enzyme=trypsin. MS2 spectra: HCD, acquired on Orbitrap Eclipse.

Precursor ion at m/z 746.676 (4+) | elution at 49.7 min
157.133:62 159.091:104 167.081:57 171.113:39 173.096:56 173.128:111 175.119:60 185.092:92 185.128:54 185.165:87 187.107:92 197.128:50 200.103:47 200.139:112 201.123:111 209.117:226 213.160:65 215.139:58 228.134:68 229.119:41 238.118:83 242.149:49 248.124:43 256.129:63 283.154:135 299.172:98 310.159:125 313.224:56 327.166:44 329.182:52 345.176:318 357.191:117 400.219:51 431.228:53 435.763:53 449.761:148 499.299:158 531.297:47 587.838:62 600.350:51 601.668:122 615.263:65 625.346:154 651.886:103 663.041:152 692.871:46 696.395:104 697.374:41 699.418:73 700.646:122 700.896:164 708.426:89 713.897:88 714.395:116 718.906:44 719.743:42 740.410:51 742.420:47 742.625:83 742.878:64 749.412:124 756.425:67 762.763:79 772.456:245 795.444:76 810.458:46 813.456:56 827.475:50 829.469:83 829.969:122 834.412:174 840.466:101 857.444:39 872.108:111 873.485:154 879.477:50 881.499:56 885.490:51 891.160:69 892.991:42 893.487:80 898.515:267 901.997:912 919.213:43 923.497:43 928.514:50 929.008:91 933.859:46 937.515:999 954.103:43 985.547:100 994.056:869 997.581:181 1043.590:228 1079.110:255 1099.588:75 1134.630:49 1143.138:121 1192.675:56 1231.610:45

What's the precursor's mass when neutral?
Neutral mass = 4 × (m/z − 1.00728) = 2982.675 Da.

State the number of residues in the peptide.
27 residues long.

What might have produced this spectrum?
LAKWTVQAVLAGSDQLKLGYVSRINPR, firm

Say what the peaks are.
937.515: y17++
901.997: y16++
994.056: y18++
898.515: b8
1079.110: y20++
772.456: y13++
1043.590: y19++
997.581: b9
700.896: y25++++ isotope
499.299: b4
625.346: y17+++
873.485: y15++
663.041: y18+++
449.761: b8++
601.668: y16+++
829.969: y14++
700.646: y25++++
1143.138: y21++
200.139: int AK
201.123: int TV
173.128: int TV-CO
159.091: imm. W
651.886: y11++
985.547: y18-NH3++
299.172: int VQA
187.107: int VS
929.008: y17-NH3++
708.426: y12++
185.165: int VL-CO
893.487: y16-NH3++
795.444: y22+++
699.418: b6
891.160: y24+++
228.134: int VQ
213.160: int VL
587.838: y10++
157.133: a2
175.119: y1
1192.675: y22++
313.224: b3
185.128: b2
329.182: int TVQ
400.219: int TVQA
600.350: b5
827.475: b7
928.514: y17-H2O++
1134.630: y21-NH3++
242.149: int QL
200.103: int QA
531.297: y9++
933.859: y25+++
810.458: b7-NH3
892.991: y16-H2O++
719.743: y20+++
171.113: int AV